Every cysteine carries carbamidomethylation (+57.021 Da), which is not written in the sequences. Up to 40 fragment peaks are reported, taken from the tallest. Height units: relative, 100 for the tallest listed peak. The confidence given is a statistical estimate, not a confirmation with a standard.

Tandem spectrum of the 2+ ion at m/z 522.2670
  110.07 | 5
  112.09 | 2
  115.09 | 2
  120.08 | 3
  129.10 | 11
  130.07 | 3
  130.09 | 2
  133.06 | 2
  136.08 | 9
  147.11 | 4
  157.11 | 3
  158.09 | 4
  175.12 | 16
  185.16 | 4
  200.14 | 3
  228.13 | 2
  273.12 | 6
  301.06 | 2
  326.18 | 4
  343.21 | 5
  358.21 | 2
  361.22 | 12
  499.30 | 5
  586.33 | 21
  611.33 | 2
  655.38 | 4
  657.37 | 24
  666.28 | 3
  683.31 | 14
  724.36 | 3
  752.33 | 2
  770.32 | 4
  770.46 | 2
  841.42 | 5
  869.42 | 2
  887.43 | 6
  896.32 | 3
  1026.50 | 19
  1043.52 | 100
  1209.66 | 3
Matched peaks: 175.12 y1+; 361.22 y3+; 724.36 y6+; 887.43 y7+; 683.31 b5+; 869.42 b7+; 157.11 y1-H2O+; 158.09 y1-NH3+; 343.21 y3-H2O+; 666.28 b5-NH3+; 752.33 b6-H2O+; 841.42 a7+; 1043.52 precursor+; 112.09 immonium R-NH3; 120.08 immonium F; 136.08 immonium Y
Proposed peptide: RYFTDSVR, 99%
Elemental formula: C46H70N14O14
Monoisotopic mass: 1042.5196 Da
Error: -0.1 ppm
Share of listed intensity explained: 57%
Cleavages seen: 4 of 7
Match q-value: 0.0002
Precursor neutral mass: 1042.519 Da
Order not shown by the fragments: F3-D5, S6-V7

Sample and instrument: enzyme=trypsin. Where isotope peaks gave a fragment's charge, it was converted to its singly charged m/z.